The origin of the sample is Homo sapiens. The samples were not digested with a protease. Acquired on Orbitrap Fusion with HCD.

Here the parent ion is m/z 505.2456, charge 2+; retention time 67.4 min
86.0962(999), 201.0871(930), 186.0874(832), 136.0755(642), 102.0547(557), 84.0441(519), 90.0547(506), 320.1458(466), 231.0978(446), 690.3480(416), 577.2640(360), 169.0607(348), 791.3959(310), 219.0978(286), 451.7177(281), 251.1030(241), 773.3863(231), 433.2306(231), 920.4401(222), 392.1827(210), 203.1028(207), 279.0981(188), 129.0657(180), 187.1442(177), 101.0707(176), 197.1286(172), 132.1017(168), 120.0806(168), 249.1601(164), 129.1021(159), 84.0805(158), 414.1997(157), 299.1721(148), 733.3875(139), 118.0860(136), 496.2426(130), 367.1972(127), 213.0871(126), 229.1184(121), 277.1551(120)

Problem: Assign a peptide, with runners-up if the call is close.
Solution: GQIDYLTEA (almost certain, 99%)

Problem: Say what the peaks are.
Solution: immonium L/I 86.0962 | y2-H2O 201.0871 | b2 186.0874 | immonium Y 136.0755 | immonium E 102.0547 | immonium E-H2O 84.0441 | y1 90.0547 | y3 320.1458 | int TE 231.0978 | b6 690.3480 | b5 577.2640 | b2-NH3 169.0607 | b7 791.3959 | y2 219.0978 | int DY-CO 251.1030 | b7-H2O 773.3863 | y4 433.2306 | b8 920.4401 | int IDY 392.1827 | int TE-CO 203.1028 | int DY 279.0981 | immonium Q 101.0707 | int YL-CO 249.1601 | b4 414.1997 | b3 299.1721 | p-H2O++ 496.2426 | int TE-H2O 213.0871 | int ID 229.1184 | int YL 277.1551

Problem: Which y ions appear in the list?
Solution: y1, y2, y3 and y4.

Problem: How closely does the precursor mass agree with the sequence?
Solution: Error +0.3 ppm vs. calculated m/z 505.2455.

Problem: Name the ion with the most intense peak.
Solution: Ion: immonium L/I. m/z: 86.0962. Corresponds to the immonium ion of leucine or isoleucine.